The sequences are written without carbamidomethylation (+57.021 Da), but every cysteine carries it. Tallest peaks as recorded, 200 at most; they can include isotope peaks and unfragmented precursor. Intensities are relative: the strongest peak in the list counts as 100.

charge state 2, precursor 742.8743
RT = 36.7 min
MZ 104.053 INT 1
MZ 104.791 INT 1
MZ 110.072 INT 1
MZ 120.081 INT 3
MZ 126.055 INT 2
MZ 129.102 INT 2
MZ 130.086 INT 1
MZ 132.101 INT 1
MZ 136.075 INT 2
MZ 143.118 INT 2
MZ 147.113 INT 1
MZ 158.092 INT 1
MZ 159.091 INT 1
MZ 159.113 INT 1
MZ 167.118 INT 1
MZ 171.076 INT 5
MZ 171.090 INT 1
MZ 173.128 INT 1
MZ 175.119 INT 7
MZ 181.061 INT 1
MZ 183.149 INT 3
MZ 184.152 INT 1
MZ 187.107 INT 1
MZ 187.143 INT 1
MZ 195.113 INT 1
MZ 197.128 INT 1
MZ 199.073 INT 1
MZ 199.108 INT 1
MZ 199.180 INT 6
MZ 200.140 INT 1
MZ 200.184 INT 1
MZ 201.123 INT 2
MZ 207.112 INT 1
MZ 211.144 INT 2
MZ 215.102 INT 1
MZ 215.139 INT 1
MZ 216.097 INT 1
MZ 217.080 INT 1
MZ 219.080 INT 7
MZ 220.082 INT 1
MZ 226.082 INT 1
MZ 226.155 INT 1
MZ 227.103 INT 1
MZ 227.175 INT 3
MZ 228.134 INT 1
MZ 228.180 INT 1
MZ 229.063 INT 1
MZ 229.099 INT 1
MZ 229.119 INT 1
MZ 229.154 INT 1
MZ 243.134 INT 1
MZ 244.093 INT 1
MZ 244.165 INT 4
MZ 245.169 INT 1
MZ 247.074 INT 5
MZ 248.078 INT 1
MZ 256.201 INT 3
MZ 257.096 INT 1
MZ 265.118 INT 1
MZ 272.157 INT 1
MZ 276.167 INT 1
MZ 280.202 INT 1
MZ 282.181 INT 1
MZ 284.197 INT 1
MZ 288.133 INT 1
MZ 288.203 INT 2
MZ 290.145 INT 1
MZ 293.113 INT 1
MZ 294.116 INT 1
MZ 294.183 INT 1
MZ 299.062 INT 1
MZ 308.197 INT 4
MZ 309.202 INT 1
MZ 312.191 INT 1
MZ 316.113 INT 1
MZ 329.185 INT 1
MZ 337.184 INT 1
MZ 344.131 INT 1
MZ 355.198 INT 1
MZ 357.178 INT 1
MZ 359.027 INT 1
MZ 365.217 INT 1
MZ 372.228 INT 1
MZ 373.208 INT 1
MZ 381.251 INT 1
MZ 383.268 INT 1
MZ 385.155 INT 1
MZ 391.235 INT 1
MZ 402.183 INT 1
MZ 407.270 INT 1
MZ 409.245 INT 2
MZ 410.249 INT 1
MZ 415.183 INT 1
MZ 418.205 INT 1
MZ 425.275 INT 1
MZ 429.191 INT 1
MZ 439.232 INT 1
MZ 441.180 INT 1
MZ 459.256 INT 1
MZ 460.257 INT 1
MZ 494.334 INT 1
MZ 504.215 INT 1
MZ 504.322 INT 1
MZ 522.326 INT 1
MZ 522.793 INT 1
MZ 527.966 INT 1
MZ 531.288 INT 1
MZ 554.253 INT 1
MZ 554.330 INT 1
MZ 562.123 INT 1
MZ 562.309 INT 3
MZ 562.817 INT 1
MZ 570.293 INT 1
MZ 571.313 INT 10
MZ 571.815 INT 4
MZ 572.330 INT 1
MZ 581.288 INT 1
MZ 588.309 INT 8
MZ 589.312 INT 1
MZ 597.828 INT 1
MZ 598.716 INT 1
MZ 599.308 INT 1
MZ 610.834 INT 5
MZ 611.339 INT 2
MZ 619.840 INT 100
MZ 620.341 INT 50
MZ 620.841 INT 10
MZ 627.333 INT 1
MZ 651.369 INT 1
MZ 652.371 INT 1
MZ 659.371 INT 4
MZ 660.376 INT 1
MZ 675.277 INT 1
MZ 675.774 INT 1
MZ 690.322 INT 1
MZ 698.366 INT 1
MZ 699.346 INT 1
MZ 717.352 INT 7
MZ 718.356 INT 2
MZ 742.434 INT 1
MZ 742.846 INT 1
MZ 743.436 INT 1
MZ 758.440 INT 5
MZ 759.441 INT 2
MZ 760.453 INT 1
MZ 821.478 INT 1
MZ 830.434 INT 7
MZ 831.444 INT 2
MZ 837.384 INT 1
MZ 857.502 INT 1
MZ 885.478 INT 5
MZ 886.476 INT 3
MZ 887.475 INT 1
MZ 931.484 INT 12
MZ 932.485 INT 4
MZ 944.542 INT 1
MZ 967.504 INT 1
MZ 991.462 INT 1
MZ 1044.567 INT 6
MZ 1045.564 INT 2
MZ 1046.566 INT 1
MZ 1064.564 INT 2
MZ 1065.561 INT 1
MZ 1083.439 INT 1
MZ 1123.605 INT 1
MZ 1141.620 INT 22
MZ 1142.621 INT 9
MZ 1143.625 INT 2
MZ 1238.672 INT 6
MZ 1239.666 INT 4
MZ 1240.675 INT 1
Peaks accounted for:
y1 +R: 175.119
y2 +D: 290.145
y3 +Q: 418.205
y4 +I: 531.288
y5 +G: 588.309
y6 +E: 717.352
y7 +L: 830.434
y8 +T: 931.484
y9 +L: 1044.567
y9(2+): 522.793
y10 +P: 1141.620
y10(2+): 571.313
y11 +P: 1238.672
y11(2+): 619.840
b2 +DM: 247.074
b3 +P: 344.131
b4 +P: 441.180
y1-17: 158.092
y5-18: 570.293
y6-18: 699.346
y10-18: 1123.605
y10-18(2+): 562.309
y11-18(2+): 610.834
b2-18: 229.063
a2: 219.080
PP-28 internal: 167.118
PL-28 internal: 183.149
LT-28 internal: 187.143
PP internal: 195.113
LT-18 internal: 197.128
PL internal: 211.144
LT internal: 215.139
QD-28 internal: 216.097
MP internal: 229.099
LE internal: 243.134
QD internal: 244.093
PLT-18 internal: 294.183
PPL internal: 308.197
PLT internal: 312.191
IQD internal: 357.178
PPLT internal: 409.245
PLTL internal: 425.275
PPLTL internal: 522.326
PLTLEG internal: 611.339
PPLTLE internal: 651.369
imm. M: 104.053
PL-28 internal iso1: 184.152
a2 iso1: 220.082
b2 iso1: 248.078
PPL internal iso1: 309.202
PPLT internal iso1: 410.249
y10(2+) iso1: 571.815
y5 iso1: 589.312
y11(2+) iso1: 620.341
y11(2+) iso2: 620.841
PPLTLE internal iso1: 652.371
y6 iso1: 718.356
y7 iso1: 831.444
y8 iso1: 932.485
y9 iso1: 1045.564
y9 iso2: 1046.566
y10 iso1: 1142.621
y10 iso2: 1143.625
y11 iso1: 1239.666
y11 iso2: 1240.675
Putative peptide: DMPPLTLEGIQDR (confident)
PTMs: none
Chemical formula: C63H105N17O22S
Precursor error: -0.0 ppm
Backbone bonds with an ion: 11 of 12
Source protein: Acyl carrier protein, mitochondrial (NDUFAB1, O14561)
Position in protein: 70-82
Organism: Homo sapiens

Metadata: The specimen is from Homo sapiens. Sample conditions: run type: fraction series; strain: Hep3B; material: cells; health: hepatocellular carcinoma; method: Q Exactive, data-dependent LC-MS/MS; fraction: fraction 3. Fragmented by HCD.